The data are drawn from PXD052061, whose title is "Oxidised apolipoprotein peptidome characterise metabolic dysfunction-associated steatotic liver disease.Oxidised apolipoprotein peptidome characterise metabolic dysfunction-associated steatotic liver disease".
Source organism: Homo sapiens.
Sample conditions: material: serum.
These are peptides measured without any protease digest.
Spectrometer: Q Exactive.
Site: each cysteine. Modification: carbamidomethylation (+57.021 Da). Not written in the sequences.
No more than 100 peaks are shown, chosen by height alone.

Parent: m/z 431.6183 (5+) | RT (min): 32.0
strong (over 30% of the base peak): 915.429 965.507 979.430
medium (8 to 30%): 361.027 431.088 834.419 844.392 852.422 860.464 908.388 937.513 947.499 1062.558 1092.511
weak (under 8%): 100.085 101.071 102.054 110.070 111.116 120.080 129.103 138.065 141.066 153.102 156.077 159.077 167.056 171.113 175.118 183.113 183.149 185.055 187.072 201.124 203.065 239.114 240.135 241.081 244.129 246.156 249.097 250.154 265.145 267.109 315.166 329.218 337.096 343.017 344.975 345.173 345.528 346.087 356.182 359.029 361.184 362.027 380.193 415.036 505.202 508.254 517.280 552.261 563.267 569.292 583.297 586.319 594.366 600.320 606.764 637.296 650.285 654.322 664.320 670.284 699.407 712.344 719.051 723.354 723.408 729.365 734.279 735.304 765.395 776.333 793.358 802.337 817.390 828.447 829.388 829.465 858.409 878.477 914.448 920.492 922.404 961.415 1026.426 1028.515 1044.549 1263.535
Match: HELQEKLSPLGEEM[Oxidation]RDRA (99%)
Error: +0.7 ppm | Intensity explained: 74% | Cleavages seen: 15 of 17 | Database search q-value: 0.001 | Neutral mass: 2153.055 Da
Labelled peaks:
979.43 y8
915.43 y8-CH4SO
965.51 b8
947.50 b8-H2O
937.51 a8
860.46 b7-H2O
1062.56 b9
1092.51 y9
1028.52 y9-CH4SO
110.07 immonium H
637.30 b5
922.40 y7
267.11 b2
961.42 y8-H2O
878.48 b7
793.36 y6
729.37 y6-CH4SO
246.16 y2
1044.55 b9-H2O
508.25 b4
664.32 y5
600.32 y5-CH4SO
187.07 int GE
858.41 y7-CH4SO
159.08 int GE-CO
380.19 b3
102.05 immonium E
171.11 int LG
765.40 b6
201.12 int LS
329.22 int KLS
239.11 a2
361.18 y3
517.28 y4
249.10 b2-H2O
776.33 y6-NH3
101.07 immonium Q
183.11 int LS-H2O